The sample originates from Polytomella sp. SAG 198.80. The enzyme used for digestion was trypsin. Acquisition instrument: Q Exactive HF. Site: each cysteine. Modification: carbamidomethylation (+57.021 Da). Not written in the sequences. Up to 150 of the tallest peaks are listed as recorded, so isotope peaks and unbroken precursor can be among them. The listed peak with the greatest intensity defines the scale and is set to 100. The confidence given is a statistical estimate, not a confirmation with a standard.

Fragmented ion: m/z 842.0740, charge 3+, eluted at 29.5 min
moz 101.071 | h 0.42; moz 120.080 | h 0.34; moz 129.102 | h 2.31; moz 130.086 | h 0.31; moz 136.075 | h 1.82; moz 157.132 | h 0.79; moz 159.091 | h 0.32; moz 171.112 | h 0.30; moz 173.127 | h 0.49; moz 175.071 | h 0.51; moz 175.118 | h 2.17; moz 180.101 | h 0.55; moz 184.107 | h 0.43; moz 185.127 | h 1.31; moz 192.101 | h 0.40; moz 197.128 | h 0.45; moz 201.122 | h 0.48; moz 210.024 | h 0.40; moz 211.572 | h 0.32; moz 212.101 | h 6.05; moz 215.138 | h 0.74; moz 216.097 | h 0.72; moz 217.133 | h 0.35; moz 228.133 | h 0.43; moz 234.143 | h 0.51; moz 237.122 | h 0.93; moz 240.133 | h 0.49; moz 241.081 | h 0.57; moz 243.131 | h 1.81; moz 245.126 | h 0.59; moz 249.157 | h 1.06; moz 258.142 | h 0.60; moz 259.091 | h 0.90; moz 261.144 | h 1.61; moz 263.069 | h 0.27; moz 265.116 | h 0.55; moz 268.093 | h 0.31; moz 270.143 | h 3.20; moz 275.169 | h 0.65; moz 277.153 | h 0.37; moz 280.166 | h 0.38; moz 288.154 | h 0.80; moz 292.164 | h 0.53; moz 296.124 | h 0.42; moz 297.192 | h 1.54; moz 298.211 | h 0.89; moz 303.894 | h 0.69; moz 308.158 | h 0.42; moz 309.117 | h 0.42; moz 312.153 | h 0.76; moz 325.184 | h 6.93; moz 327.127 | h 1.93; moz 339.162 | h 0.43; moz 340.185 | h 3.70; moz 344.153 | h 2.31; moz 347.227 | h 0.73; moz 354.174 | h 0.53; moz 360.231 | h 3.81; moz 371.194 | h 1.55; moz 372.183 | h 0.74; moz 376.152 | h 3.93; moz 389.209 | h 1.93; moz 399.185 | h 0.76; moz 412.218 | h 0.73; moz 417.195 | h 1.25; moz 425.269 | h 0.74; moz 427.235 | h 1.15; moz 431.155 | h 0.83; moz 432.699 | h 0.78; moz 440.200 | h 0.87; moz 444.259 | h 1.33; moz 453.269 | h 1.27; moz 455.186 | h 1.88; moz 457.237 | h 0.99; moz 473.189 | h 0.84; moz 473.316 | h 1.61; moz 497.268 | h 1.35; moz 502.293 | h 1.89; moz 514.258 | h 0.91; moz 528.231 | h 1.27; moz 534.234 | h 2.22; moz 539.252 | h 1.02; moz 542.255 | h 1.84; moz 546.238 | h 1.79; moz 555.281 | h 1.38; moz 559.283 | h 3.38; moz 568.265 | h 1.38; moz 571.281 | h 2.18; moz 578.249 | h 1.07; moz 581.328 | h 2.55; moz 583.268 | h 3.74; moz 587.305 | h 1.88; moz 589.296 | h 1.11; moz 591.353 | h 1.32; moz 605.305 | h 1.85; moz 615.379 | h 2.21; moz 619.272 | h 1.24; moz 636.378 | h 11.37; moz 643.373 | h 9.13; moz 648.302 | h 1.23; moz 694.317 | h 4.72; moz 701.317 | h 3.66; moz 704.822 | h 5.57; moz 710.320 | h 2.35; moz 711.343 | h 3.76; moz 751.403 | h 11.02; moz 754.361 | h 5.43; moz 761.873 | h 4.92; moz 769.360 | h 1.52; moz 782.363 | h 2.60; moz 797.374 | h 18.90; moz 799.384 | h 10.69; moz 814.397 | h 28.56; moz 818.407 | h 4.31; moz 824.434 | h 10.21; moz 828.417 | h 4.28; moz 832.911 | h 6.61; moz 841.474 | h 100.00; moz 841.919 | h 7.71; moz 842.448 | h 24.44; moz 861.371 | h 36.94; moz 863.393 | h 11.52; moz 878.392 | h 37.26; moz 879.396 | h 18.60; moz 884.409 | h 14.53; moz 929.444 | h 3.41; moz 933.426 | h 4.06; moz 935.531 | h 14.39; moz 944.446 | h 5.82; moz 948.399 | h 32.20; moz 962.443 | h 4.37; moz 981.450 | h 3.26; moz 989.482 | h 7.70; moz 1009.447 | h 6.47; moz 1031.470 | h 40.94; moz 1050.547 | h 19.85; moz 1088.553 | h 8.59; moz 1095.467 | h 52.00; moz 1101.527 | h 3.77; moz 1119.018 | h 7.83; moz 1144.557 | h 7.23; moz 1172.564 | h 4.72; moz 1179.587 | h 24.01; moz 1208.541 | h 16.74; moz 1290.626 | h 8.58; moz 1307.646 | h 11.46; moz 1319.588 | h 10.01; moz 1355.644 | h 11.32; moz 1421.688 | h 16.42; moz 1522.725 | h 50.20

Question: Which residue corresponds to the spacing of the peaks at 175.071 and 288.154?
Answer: For a gap of 113.083, the match is leucine or isoleucine (L/I), with residue mass 113.084.

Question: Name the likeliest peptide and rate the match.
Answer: SSIEESQQITNQEDALDYIGKR
Conf.: firm, 99%

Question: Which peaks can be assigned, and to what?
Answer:
1522.73  y13
1179.59  y10
1050.55  y9
1421.69  y12
935.53  y8
1307.65  y11
636.38  y5
751.40  y6
1290.63  y11-NH3
1119.02  y19(2+)
761.87  y13(2+)
818.41  y14(2+)
360.23  y3
711.34  y12(2+)
270.14  b3-H2O
344.15  internal SQQ
175.12  y1
136.08  Y immonium
546.24  b5
473.32  y4
528.23  b5-H2O
417.20  b4
457.24  internal SQQI
288.15  b3
399.19  b4-H2O
175.07  b2
101.07  Q immonium

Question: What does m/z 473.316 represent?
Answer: The m/z 473.316 peak is y4, meaning the last 4 residues (IGKR), charge 1+.

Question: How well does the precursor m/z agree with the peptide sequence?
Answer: The computed m/z is 842.0769; the error is therefore -3.5 ppm.